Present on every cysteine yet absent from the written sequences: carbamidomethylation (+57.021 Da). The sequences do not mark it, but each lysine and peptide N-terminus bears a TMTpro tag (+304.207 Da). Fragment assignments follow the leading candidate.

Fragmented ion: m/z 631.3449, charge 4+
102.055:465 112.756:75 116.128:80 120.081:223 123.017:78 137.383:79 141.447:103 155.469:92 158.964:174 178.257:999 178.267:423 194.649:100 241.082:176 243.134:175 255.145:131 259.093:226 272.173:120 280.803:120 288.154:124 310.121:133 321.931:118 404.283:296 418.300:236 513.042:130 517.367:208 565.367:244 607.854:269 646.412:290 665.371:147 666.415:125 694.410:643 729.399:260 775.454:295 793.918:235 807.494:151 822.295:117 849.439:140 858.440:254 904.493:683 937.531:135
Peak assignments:
272.173,y2
607.854,y10++
665.371,y11++
729.399,y12++
793.918,y13++
858.440,y14++
418.300,b1
565.367,b2
694.410,b3
807.494,b4
255.145,y2-NH3
937.531,y8-NH3
849.439,y14-H2O++
666.415,a3
102.055,imm. E
120.081,imm. F
Proposed peptide: LFELEEQDLFRDIQGLPR - 99%
Calculated mass: 2521.3501 Da; Precursor error: +0.1 ppm; Intensity explained: 42%; Bonds covered: 9 of 17; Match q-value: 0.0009; Source protein: EH domain-containing protein 2 (Ehd2, Q8BH64); Order not shown by the fragments: L9-L16, P17-R18

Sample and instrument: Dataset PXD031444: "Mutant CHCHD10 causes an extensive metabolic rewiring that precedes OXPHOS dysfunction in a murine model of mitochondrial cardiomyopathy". Species: Mus musculus. Sample conditions: material: heart. Proteolysis: trypsin. The spectra come from Orbitrap Fusion Lumos, and fragmentation was by HCD.